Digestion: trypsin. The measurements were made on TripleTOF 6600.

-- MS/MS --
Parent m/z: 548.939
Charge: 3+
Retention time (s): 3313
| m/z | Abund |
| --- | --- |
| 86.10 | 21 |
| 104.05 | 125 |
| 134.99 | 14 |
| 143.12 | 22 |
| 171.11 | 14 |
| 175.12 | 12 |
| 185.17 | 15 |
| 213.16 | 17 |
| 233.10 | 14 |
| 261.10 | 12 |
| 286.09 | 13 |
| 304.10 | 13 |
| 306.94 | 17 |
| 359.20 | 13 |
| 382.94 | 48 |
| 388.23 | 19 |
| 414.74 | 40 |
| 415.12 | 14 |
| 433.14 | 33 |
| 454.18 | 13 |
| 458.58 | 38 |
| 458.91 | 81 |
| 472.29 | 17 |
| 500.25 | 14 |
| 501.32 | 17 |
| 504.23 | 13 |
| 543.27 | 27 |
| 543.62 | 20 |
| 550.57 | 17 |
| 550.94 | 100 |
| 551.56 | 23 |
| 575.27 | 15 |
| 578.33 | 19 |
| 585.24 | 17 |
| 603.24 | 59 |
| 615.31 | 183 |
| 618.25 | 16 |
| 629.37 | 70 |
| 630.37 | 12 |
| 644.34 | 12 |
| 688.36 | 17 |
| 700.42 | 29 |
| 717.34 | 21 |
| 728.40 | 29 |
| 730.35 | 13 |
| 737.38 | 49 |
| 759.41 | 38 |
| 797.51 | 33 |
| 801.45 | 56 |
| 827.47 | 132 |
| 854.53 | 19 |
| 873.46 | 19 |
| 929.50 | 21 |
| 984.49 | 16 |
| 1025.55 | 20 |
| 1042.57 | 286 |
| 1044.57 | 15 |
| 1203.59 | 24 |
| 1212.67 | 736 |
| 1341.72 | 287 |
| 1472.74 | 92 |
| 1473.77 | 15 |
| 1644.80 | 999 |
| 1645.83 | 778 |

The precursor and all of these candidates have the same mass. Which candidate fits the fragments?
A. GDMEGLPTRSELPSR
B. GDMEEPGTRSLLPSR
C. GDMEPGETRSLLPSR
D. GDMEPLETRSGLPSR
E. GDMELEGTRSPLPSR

Option: A; peptide: GDMEGLPTRSELPSR.

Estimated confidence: near certain, 99%
Matched peaks: 175.12 is y1+; 359.20 is y3+; 472.29 is y4+; 688.36 is y6+; 1042.57 is y9+; 578.33 is y10++; 1212.67 is y11+; 1341.72 is y12+; 1472.74 is y13+; 304.10 is b3+; 433.14 is b4+; 603.24 is b6+; 1025.55 is y9-NH3+; 286.09 is b3-H2O+; 585.24 is b6-H2O+; 1644.80 is p+; 86.10 is Imm-L/I; 104.05 is Imm-M